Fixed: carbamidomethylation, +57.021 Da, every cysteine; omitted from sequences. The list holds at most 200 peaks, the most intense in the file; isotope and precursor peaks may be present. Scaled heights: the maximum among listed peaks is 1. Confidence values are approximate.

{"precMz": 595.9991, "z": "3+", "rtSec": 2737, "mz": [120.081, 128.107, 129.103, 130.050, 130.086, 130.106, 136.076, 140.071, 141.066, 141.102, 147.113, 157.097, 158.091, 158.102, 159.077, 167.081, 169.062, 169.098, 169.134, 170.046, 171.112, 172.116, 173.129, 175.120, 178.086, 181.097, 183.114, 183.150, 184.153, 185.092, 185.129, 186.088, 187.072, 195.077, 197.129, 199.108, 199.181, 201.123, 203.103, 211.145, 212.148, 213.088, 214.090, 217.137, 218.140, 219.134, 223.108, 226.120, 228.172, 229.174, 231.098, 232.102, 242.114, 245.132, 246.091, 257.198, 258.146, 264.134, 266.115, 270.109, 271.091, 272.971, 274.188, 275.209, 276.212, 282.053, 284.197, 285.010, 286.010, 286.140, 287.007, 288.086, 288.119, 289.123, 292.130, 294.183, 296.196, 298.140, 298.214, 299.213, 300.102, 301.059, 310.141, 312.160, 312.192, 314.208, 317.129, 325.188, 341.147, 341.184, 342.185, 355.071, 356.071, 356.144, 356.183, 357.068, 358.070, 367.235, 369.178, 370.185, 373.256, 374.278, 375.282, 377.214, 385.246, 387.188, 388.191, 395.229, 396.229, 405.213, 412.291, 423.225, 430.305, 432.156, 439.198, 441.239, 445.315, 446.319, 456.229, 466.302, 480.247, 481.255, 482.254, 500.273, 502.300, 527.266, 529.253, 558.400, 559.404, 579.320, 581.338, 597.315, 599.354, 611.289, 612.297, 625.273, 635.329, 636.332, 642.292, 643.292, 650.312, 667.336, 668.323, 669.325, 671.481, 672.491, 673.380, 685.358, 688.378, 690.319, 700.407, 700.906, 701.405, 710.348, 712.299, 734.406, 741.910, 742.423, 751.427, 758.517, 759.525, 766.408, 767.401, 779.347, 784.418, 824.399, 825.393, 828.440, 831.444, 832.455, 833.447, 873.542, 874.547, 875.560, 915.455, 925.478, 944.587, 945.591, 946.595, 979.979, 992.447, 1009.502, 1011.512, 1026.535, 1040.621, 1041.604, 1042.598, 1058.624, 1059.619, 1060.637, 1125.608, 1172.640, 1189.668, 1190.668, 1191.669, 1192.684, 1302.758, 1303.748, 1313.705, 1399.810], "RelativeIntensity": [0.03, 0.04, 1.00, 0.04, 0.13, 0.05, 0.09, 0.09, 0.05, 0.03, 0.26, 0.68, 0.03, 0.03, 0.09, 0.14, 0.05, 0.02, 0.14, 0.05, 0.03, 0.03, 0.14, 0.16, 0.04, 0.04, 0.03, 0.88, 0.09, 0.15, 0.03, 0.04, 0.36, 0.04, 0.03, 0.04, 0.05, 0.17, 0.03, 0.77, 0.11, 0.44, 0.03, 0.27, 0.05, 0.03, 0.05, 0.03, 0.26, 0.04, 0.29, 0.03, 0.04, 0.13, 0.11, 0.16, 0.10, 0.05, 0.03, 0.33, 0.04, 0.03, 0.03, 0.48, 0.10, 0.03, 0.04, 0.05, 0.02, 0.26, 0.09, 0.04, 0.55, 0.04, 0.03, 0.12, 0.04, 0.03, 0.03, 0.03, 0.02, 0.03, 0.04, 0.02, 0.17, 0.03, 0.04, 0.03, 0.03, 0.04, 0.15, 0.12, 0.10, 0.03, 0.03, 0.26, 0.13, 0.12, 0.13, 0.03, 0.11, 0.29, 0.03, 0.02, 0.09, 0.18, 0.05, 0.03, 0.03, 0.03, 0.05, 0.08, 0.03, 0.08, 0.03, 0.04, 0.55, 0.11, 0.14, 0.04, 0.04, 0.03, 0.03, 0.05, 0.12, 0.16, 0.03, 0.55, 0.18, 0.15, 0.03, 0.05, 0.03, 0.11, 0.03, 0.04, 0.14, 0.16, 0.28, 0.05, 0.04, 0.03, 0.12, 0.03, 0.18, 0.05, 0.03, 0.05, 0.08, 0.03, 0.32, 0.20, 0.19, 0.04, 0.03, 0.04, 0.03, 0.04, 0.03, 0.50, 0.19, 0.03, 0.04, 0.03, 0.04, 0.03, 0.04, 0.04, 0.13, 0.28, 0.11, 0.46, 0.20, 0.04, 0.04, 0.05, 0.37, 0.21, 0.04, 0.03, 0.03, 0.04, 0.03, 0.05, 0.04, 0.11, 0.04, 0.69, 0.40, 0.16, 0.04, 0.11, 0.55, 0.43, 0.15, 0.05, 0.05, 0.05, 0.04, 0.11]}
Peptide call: VGETPLMNADSILAVKK
Estimated confidence: near certain
Precursor error: +2.7 ppm
From protein: Interferon alpha-1/13 (IFNA1, P01562)
Species: Homo sapiens
Measured neutral mass: 1784.975 Da
Stretches of unproven order: V1-G2
Peak annotations:
147.113 → y1
275.209 → y2
374.278 → y3
445.315 → y4
558.400 → y5
671.481 → y6
758.517 → y7
873.542 → y8
944.587 → y9
1058.624 → y10
1189.668 → y11
1302.758 → y12
1399.810 → y13
700.407 → y13 2+
157.097 → b2
286.140 → b3
387.188 → b4
130.086 → y1-NH3
257.198 → y2-H2O
1040.621 → y10-H2O
1041.604 → y10-NH3
1172.640 → y11-NH3
742.423 → y14-NH3 2+
369.178 → b4-H2O
579.320 → b6-H2O
710.348 → b7-H2O
824.399 → b8-H2O
825.393 → b8-NH3
129.103 → a2
258.146 → a3
158.091 → NA-CO internal
159.077 → GE-CO internal
169.062 → GE-H2O internal
171.112 → AV internal
173.129 → SI-CO internal
181.097 → TP-H2O internal
183.114 → SI-H2O internal
183.150 → PL-CO internal
185.129 → LA internal
186.088 → NA internal
187.072 → GE internal
199.108 → TP internal
201.123 → SI internal
203.103 → ET-CO internal
211.145 → PL internal
213.088 → ET-H2O internal
217.137 → LM-CO internal
228.172 → VK internal
231.098 → ET internal
245.132 → LM internal
246.091 → MN internal
270.109 → GET-H2O internal
284.197 → LAV internal
288.119 → GET internal
294.183 → TPL-H2O internal
296.196 → SIL-H2O internal
298.214 → ILA internal
312.192 → TPL internal
314.208 → SIL internal
317.129 → MNA internal
342.185 → PLM internal
385.246 → SILA internal
412.291 → LAVK internal
432.156 → MNAD internal
441.239 → ETPL internal
456.229 → PLMN internal
527.266 → PLMNA internal
642.292 → PLMNAD internal
130.106 → a2 M+1
158.102 → b2 M+1
184.153 → PL-CO internal M+1
212.148 → PL internal M+1
214.090 → ET-H2O internal M+1
218.140 → LM-CO internal M+1
229.174 → VK internal M+1
232.102 → ET internal M+1
276.212 → y2 M+1
289.123 → GET internal M+1
370.185 → b4-H2O M+1
375.282 → y3 M+1
388.191 → b4 M+1
446.319 → y4 M+1
559.404 → y5 M+1
643.292 → PLMNAD internal M+1
700.906 → y13 2+ M+1
701.405 → y13 2+ M+2
759.525 → y7 M+1
874.547 → y8 M+1
945.591 → y9 M+1
946.595 → y9 M+2
1059.619 → y10 M+1
1190.668 → y11 M+1
1191.669 → y11 M+2

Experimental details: The specimen is from Homo sapiens. The proteins were cleaved with trypsin. Acquired with HCD fragmentation.